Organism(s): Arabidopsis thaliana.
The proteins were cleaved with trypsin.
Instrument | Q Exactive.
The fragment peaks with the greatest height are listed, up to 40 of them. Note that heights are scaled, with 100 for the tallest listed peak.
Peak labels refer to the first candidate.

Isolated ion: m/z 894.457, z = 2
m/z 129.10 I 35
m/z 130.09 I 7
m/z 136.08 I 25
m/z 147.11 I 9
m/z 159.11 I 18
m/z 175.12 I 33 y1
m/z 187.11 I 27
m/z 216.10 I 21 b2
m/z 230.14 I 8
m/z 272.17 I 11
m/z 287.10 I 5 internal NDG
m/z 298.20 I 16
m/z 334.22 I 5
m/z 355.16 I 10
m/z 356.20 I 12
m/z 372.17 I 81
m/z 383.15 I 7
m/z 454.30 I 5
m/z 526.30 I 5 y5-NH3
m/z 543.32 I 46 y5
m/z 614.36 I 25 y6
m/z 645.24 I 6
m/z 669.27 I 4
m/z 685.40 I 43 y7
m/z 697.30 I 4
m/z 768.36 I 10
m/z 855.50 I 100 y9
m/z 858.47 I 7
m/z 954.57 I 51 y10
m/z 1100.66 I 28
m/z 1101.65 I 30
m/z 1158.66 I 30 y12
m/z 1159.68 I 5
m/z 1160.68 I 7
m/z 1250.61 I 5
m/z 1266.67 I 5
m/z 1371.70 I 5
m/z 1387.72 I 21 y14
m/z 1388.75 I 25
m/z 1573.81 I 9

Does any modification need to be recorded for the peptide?
None.

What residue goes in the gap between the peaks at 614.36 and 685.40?
gap=71.04; residue=alanine (A); residue mass=71.04

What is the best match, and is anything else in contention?
1. NTGQNDGFVGIAAPSLAR	0.99

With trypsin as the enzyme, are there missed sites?
Zero missed sites.

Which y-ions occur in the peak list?
y1, y5, y6, y7, y9, y10, y12 and y14.

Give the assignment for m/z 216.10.
Assignment for m/z 216.10: b2, i.e. the first 2 residues (NT), charge 1+.